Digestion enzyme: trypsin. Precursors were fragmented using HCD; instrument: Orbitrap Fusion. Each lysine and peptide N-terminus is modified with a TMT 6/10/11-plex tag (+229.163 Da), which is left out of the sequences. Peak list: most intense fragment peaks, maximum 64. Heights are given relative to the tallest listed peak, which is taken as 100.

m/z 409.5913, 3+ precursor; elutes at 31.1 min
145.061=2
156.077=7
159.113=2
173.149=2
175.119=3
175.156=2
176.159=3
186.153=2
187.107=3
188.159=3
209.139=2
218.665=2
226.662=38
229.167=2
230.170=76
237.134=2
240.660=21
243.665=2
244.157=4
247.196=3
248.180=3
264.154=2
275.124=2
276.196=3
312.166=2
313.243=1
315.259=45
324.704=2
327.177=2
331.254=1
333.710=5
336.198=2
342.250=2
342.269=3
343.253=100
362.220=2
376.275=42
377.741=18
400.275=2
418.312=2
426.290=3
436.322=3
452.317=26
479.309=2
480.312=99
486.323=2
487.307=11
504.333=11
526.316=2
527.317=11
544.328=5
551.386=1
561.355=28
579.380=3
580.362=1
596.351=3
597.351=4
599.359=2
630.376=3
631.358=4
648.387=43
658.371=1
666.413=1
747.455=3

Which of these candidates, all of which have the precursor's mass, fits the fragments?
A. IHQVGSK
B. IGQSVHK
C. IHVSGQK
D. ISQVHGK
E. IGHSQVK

C, peptide IHVSGQK.

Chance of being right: 99%
Ions assigned: 145.061 [int SG]; 159.113 [int VS-CO]; 187.107 [int VS]; 209.139 [int HV-CO]; 230.170 [cleaved tag]; 237.134 [int HV]; 240.660 [b2^2+]; 244.157 [y2-NH3^2+]; 315.259 [a1]; 324.704 [b4-H2O^2+]; 333.710 [b4^2+]; 343.253 [b1]; 362.220 [b5^2+]; 376.275 [y1]; 452.317 [a2]; 480.312 [b2]; 486.323 [y2-H2O]; 487.307 [y2-NH3]; 504.333 [y2]; 544.328 [y3-NH3]; 551.386 [a3]; 561.355 [y3]; 579.380 [b3]; 630.376 [y4-H2O]; 631.358 [y4-NH3]; 648.387 [y4]; 666.413 [b4]; 747.455 [y5]